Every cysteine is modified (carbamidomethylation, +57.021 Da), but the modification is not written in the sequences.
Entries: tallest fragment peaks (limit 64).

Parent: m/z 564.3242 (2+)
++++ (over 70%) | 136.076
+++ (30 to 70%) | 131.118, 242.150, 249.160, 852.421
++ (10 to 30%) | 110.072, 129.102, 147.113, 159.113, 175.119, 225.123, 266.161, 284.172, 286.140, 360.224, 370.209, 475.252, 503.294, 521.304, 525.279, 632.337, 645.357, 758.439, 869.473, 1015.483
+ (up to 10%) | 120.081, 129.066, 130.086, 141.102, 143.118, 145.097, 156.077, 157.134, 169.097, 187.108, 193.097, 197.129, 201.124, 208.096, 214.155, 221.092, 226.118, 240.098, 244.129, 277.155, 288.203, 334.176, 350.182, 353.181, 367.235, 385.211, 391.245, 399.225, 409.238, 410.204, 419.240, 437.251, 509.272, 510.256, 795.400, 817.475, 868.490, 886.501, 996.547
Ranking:
#1 LQQLGLDVNK (confidence 0.99)
Formula: C49H86N14O16; Monoisotopic mass: 1126.6346 Da; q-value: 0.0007
Fragment ions:
242.150 → b(2)
129.102 → y(1)-H2O
645.357 → y(6)
225.123 → b(2)-NH3
286.140 → int. GLD
869.473 → y(8)-NH3
147.113 → y(1)
360.224 → y(3)
475.252 → y(4)
758.439 → y(7)
370.209 → b(3)
130.086 → y(1)-NH3
214.155 → a(2)
868.490 → y(8)-H2O
244.129 → y(2)-NH3
399.225 → int. LGLD
353.181 → b(3)-NH3
385.211 → int. GLDV
996.547 → y(9)-H2O
886.501 → y(8)

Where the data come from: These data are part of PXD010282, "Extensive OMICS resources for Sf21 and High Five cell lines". The study's record names Spodoptera frugiperda and Trichoplusia ni. The sample: strain: Sf21; material: cells; extract: tryptic peptides, high pH reversed-phase prefractionated; method: MaxQuant Andromeda peak list, HCD FTMS. Protease used: trypsin. The software merged each recognised isotope cluster into one peak at charge 1.